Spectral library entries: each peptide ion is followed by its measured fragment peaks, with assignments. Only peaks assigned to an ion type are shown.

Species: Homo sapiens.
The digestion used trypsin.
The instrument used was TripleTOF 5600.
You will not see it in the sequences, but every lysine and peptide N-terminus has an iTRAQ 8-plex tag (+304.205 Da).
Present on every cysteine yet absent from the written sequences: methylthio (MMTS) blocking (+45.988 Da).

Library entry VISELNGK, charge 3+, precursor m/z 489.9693
102.06	60	imm E
217.08	98	internal SE
305.21	278	whole tag
376.28	144	a1
404.28	999	b1
451.31	323	y1
508.34	373	y2
517.36	338	b2
586.38	290	b3-H2O
604.39	169	b3
605.35	158	y3-NH3
622.38	268	y3
705.44	51	a4
715.43	145	b4-H2O
718.44	55	y4-NH3
733.44	430	b4
846.51	53	b5
ID confidence: near certain, 99%

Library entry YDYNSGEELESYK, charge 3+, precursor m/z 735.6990
102.06	126	imm E
136.08	298	imm Y
187.07	165	internal GE
243.14	137	internal EL
274.11	118	internal SGE
305.21	194	whole tag
440.28	84	a1
451.32	926	y1
468.27	352	b1
583.30	551	b2
614.38	525	y2
701.41	999	y3
746.36	176	b3
812.45	126	y4-H2O
830.46	266	y4
860.41	294	b4
929.43	90	b5-H2O
947.44	166	b5
986.45	81	b6-H2O
1004.46	171	b6
1133.50	235	b7
1262.56	550	b8
ID confidence: near certain, 99%

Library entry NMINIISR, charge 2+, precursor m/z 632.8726
158.09	34	y1-NH3
175.12	80	y1
358.20	23	y3-NH3
359.17	36	internal MIN
419.25	80	b1
550.29	50	b2
624.36	65	precursor-NH3(2+)
663.37	34	b3
715.44	34	y6
777.42	70	b4
846.48	68	y7
1264.73	999	precursor
ID confidence: near certain, 99%

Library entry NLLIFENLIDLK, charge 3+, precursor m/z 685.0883
227.18	62	internal LL
277.12	124	internal FE
391.16	135	internal FEN
419.25	354	b1
451.32	390	y1
504.35	114	a2
532.34	514	b2
564.39	173	y2
617.43	65	a3
645.43	999	b3
679.43	348	y3
758.50	613	b4
792.50	183	y4
905.59	130	b5
1148.67	86	b7
ID confidence: near certain, 99%